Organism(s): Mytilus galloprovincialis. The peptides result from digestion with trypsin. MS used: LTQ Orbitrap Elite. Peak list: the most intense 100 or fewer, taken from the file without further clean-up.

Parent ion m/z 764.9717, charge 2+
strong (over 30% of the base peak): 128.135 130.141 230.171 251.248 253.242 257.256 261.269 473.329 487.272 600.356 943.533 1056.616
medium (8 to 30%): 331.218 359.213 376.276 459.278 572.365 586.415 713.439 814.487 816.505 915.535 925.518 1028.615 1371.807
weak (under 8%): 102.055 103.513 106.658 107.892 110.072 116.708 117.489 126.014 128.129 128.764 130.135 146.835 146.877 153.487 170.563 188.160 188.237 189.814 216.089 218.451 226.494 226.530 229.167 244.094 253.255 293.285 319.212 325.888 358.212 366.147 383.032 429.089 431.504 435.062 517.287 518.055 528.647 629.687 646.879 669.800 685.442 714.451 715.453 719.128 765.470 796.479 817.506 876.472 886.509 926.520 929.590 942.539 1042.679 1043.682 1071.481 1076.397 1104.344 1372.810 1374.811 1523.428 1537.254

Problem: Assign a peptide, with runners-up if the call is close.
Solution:
  [TMT6plex]-EQLLTEIPK[TMT6plex] 0.99

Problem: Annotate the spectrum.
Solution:
- y2+, 473.329
- b6+, 943.533
- tag ion, 230.171
- tag reporter, 128.135
- tag reporter, 130.141
- b3+, 600.356
- b2+, 487.272
- b7+, 1056.616
- b1+, 359.213
- b5+, 814.487
- b4+, 713.439
- y5+, 816.505
- b6-H2O+, 925.518
- y1+, 376.276
- a1+, 331.218
- a6+, 915.535
- y3+, 586.415
- a3+, 572.365
- a2+, 459.278
- a7+, 1028.615
- y7+, 1042.679
- y6+, 929.590
- a4+, 685.442
- b5-H2O+, 796.479
- tag reporter, 130.135
- y5+ isotope, 817.506
- tag reporter, 128.129
- imm E, 102.055
- y7+ isotope, 1043.682
- b6-H2O+ isotope, 926.520

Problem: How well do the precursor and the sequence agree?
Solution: The error is +0.7 ppm, given a calculated m/z of 764.9712.